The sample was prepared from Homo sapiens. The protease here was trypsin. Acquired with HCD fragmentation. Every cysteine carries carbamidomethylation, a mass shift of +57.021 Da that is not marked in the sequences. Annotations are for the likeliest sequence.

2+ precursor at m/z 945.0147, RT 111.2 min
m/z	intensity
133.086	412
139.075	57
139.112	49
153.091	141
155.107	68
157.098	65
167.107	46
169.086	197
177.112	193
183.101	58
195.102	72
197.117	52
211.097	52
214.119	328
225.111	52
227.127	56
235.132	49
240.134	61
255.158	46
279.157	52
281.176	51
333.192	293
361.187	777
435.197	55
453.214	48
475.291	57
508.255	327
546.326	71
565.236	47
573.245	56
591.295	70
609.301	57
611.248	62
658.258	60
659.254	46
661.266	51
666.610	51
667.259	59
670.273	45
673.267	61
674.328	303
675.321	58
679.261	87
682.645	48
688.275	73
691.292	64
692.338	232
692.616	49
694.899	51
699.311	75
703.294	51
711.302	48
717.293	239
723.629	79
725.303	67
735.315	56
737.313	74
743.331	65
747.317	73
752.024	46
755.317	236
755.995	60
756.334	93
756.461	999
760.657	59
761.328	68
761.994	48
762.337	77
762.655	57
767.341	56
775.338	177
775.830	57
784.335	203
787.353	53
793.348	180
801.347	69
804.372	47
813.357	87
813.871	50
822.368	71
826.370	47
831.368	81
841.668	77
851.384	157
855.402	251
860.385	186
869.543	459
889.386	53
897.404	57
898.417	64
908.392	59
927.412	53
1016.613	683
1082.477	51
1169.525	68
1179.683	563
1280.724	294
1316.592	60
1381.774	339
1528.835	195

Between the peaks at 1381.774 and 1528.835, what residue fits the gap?
The step is 147.061; phenylalanine (F) has residue mass 147.068 and matches it.

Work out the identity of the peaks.
- y4, 475.291
- y5 +A, 546.326
- y7 +PL, 756.461
- y8 +L, 869.543
- y9 +F, 1016.613
- y10 +Y, 1179.683
- y11 +T, 1280.724
- y12 +T, 1381.774
- y13 +F, 1528.835
- b1 +(carb)-L, 157.098
- b2 +G, 214.119
- b3 +F, 361.187
- b4 +F, 508.255
- b5 +T, 609.301
- b5-18, 591.295
- b6-18, 692.338
- b7-18, 855.402
- a3, 333.192
- int(GFFT), 453.214

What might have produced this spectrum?
(carb)-LGFFTTYFLPLANTLK
Assignment confidence: 99%

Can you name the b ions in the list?
b1, b2, b3, b4 and b5.

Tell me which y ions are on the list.
y4, y5, y7, y8, y9, y10, y11, y12 and y13.